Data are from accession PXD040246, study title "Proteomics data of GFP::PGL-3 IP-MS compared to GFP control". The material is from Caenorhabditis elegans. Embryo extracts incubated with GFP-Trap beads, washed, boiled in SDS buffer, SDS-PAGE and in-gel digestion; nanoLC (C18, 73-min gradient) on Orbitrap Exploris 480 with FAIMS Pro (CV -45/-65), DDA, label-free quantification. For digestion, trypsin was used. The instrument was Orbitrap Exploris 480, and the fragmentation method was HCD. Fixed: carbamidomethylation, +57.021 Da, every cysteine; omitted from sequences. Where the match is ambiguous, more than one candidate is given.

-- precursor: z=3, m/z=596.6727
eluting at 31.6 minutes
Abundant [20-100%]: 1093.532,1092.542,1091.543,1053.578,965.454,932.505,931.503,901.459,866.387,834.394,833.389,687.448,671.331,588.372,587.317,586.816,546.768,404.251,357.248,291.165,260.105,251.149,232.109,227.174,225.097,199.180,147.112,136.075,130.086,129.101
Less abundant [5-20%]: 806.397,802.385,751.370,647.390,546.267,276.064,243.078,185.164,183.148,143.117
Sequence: LHPTVVVANTNEAPVVK (confidence 60%); else another sequence or form (confidence 40%)
Neutral mass: 1786.996 Da
Assignments: 129.101 [y(1)-H2O] | 130.086 [y(1)-NH3] | 147.112 [y(1)] | 251.149 [b(2)] | 647.390 [b(6)]